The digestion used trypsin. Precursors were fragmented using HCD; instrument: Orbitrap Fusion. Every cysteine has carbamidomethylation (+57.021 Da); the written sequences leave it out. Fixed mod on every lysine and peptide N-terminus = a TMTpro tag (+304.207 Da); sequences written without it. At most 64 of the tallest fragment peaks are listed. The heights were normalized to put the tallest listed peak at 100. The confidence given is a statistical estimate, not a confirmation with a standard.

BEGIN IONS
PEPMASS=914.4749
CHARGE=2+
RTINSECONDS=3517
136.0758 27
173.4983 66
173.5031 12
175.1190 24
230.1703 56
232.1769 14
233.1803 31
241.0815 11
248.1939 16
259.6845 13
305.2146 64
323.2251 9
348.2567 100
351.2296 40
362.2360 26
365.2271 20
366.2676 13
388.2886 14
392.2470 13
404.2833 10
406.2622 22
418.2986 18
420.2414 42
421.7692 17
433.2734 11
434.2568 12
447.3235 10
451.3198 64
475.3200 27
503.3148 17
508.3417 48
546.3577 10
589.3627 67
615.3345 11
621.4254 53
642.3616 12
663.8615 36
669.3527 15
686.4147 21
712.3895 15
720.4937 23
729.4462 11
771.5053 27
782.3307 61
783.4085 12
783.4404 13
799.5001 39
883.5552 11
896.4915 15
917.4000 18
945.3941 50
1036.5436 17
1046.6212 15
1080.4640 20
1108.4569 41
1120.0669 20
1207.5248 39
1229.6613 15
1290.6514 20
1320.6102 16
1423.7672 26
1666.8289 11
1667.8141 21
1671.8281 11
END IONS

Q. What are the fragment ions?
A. 451.32 y1 +K, 508.34 y2 +G, 621.43 y3 +L, 720.49 y4 +V, 883.56 y5 +Y, 1046.62 y6 +Y, 420.24 b1 +D, 782.33 b4 +CSD, 945.39 b5 +Y, 1108.46 b6 +Y, 1207.52 b7 +V, 1320.61 b8 +L, 392.25 a1, 917.40 a5, 1080.46 a6, 136.08 imm(Y), 305.21 tag ion

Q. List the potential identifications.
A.
1) DCSDYYVLGK, probability 99%

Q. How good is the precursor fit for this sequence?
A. -0.9 ppm, based on a calculated m/z of 914.4758.

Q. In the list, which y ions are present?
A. y1, y2, y3, y4, y5 and y6.